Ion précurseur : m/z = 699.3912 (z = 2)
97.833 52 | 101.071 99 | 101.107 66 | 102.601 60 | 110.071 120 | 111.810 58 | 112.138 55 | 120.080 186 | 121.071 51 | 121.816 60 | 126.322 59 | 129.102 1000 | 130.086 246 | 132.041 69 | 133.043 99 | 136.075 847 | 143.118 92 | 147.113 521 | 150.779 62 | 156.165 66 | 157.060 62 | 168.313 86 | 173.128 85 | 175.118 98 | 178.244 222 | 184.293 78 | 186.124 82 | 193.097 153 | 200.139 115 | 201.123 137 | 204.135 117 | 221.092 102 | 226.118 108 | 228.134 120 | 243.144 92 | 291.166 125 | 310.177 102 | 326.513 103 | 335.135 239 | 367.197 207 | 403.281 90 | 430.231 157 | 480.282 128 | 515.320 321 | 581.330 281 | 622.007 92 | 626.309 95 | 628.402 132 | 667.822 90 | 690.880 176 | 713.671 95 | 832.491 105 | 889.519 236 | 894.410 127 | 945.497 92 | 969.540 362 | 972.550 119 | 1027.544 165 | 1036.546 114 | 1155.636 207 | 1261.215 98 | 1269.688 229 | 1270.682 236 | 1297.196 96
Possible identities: {"KNSVFQITLGYK": 0.99}
PTMs: none
Precursor mass error: -2.6 ppm
Cleavages seen: 8 of 11
Observed mass: 1396.768 Da
Order not shown by the fragments: S3-V4, F5-I7
Fragment ions: Q immonium 101.071 | a_1+ 101.107 | F immonium 120.080 | y_1-H2O+ 129.102 | y_1-NH3+ 130.086 | Y immonium 136.075 | y_1+ 147.113 | b_2-NH3+ 226.118 | b_2+ 243.144 | y_2+ 310.177 | y_3+ 367.197 | y_4+ 480.282 | y_5+ 581.330 | precursor-NH3++ 690.880 | y_8+ 969.540 | y_10+ 1155.636 | y_11+ 1269.688 | y_11+ isotope 1270.682

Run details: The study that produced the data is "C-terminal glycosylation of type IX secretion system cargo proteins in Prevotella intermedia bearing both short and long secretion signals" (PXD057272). The analysed material came from Prevotella intermedia ATCC 25611 = DSM 20706. Recorded for this sample: strain: ATCC 25611; medium: brain-heart infusion and tryptic soy broth with hemin, vitamin K and cysteine; time: 24 h growth. The proteins underwent trypsin digestion. Mass spectrometer used: Orbitrap Fusion Lumos.